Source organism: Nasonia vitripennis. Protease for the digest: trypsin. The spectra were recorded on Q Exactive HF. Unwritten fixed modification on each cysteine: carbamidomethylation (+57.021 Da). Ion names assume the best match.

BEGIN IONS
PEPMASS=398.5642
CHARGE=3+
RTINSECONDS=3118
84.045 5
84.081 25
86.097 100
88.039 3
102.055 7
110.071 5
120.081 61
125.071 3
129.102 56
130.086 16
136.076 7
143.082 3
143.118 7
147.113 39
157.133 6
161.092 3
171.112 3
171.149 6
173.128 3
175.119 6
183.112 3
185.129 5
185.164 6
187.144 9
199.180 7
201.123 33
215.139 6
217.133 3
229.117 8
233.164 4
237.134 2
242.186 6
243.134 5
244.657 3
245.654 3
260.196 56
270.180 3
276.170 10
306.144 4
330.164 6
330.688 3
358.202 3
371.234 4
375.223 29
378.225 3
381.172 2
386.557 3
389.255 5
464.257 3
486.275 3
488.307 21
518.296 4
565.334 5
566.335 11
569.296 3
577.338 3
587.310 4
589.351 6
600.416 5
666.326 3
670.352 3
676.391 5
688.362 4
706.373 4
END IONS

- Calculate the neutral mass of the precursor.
  With 1.00728 as the proton mass, (m/z − 1.00728) × 3 = 1192.671 Da.

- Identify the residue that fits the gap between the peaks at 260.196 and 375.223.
  The interval measures 115.027 and matches aspartate (D), residue mass 115.027.

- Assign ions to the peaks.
  147.113 [y1], 260.196 [y2], 375.223 [y3], 488.307 [y4], 244.657 [y4^2], 589.351 [y5], 676.391 [y6], 276.170 [b2], 389.255 [b3], 518.296 [b4], 706.373 [b6], 129.102 [y1-H2O], 130.086 [y1-NH3], 242.186 [y2-H2O], 688.362 [b6-H2O], 187.144 [int(TI-CO)], 201.123 [int(ID-CO)], 215.139 [int(TI)], 229.117 [int(ID)], 243.134 [int(IE)], 330.164 [int(IES)], 84.045 [Imm-E-H2O], 84.081 [Imm-K-NH3], 86.097 [Imm-L/I], 88.039 [Imm-D], 102.055 [Imm-E], 120.081 [Imm-F]

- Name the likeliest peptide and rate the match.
  FKIESTIDLK
Reliability: 99%

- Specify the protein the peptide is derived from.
  Serpin domain-containing protein (A0A7M7IUW1), residues 295 to 304 (shared; other genes: 17).

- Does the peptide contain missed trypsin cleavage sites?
  Missed after K2; count 1.

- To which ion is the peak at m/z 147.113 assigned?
  The ion y1 accounts for m/z 147.113: the last residue (K), charge 1+.

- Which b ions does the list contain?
  b2, b3, b4 and b6.